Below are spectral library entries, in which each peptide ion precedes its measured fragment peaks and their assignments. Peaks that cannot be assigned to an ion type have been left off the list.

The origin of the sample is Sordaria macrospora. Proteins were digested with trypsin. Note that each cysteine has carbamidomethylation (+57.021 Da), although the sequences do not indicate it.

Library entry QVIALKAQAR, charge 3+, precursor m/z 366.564
(84.045,8) Imm-Q-17
(84.081,27) Imm-K-17
(86.097,100) Imm-L/I
(101.071,6) a1
(112.087,2) Imm-R-17
(157.133,27) internal-IA-28
(175.119,23) y1
(185.128,17) internal-IA
(200.104,3) internal-AQ
(200.139,17) a2
(210.124,15) b2-18
(242.185,7) internal-LK
(246.155,7) y2
(278.662,5) y5-17^2+
(287.176,23) y5^2+
(323.208,9) b3-18
(324.193,10) b3-17
(343.718,14) y6^2+
(357.187,3) y3-17
(360.559,11) precursor-18^3+
(374.216,22) y3
(379.237,36) y7^2+
(394.245,32) b4-18
(428.224,3) y4-17
(435.778,10) y8^2+
(445.251,100) y4
(507.327,9) b5-18
(573.347,52) y5
(686.430,20) y6
(757.462,10) y7
Probability: 0.99

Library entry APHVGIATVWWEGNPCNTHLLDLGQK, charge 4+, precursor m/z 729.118
(201.121,3) internal-TV
(237.135,3) internal-HV
(306.158,3) b3
(332.193,12) y3
(365.204,2) b8-18^2+
(405.225,3) b4
(445.277,25) y4
(462.247,2) b5
(487.190,2) internal-WEGN
(504.291,3) internal-PHVGI
(547.337,3) a6
(560.300,10) y5
(575.326,9) b6
(646.365,6) b7
(673.383,9) y6
(689.349,2) y12-18^2+
(723.324,3) internal-PCNTHL
(747.414,15) b8
(786.470,11) y7
(828.468,29) b9-18
(846.479,26) b9
(923.522,4) y8
(932.930,6) y16-17^2+
(1024.562,10) y9
(1032.564,26) b10
(1034.501,3) y17^2+
(1064.506,2) b19^2+
(1138.611,8) y10
(1218.620,4) b11
(1395.717,100) y12
(1566.771,37) y14
(1677.791,13) y15-18
(1695.812,31) y15
(1881.884,31) y16
Probability: 0.99

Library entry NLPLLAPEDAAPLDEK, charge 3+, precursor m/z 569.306
(129.102,6) y1-18
(130.085,2) y1-17
(141.102,7) internal-AP-28
(147.113,6) y1
(159.076,2) internal-DA-28
(169.097,4) internal-AP
(183.149,34) internal-LP-28
(187.072,2) internal-DA
(199.108,11) internal-PE-28
(200.139,94) a2
(211.144,48) internal-LP
(227.103,11) internal-PE
(227.173,2) internal-LL
(228.134,19) b2
(240.134,2) internal-AAP
(258.144,12) y2-18
(276.155,19) y2
(282.182,7) internal-LAP
(301.162,4) y5^2+
(324.228,37) internal-LPL
(325.187,6) b3
(326.170,21) internal-PLD
(342.129,30) internal-PED
(391.182,14) y3
(395.266,30) internal-PLLA
(413.166,15) internal-APED
(438.269,3) b4
(455.213,13) internal-PLDE
(484.204,11) internal-PEDAA
(504.264,5) y4
(551.352,12) b5
(583.303,2) y5-18
(594.400,3) a6
(601.319,100) y5
(605.365,4) b6-17
(622.390,16) b6
(672.355,20) y6
(743.389,14) y7
(858.418,24) y8
(987.451,4) y9
(1084.513,39) y10
(1155.542,3) y11
Probability: 0.99

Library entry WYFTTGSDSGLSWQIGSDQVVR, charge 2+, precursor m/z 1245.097
(175.119,16) y1
(274.186,6) y2
(283.144,3) internal-YF-28
(311.140,2) internal-YF
(322.155,50) a2
(350.149,35) b2
(361.137,3) internal-TGSD
(373.256,3) y3
(497.221,15) b3
(501.316,31) y4
(580.254,3) b4-18
(598.259,2) b4
(616.339,5) y5
(703.374,15) y6
(760.394,100) y7
(873.482,50) y8
(983.525,3) y9-18
(984.496,12) y9-17
(1001.543,35) y9
(1187.619,25) y10
(1188.613,26) y10 iso1
(1274.650,70) y11
(1387.714,17) y12
(1444.757,31) y13
(1531.787,34) y14
(1646.794,19) y15
(1891.881,38) y18
(1992.950,22) y19
Probability: 0.99

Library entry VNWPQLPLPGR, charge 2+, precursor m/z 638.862
(159.092,37) Imm-W
(175.119,2) y1
(186.124,2) a2
(197.092,5) b2-17
(214.118,25) b2
(226.118,12) internal-PQ
(312.167,4) y3-17
(329.192,11) y3
(339.203,9) internal-PQL
(383.170,2) b3-17
(400.198,5) b3
(412.198,1) internal-WPQ
(430.752,2) y8-17^2+
(439.265,9) y8^2+
(523.792,2) y9-17^2+
(525.285,1) internal-WPQL
(532.304,4) y9^2+
(539.330,44) y5
(549.340,1) internal-PQLPL
(652.413,17) y6
(738.389,1) b6
(763.444,3) y7-17
(780.473,10) y7
(860.491,2) y8-17
(877.524,100) y8
(1063.606,8) y9
Probability: 0.99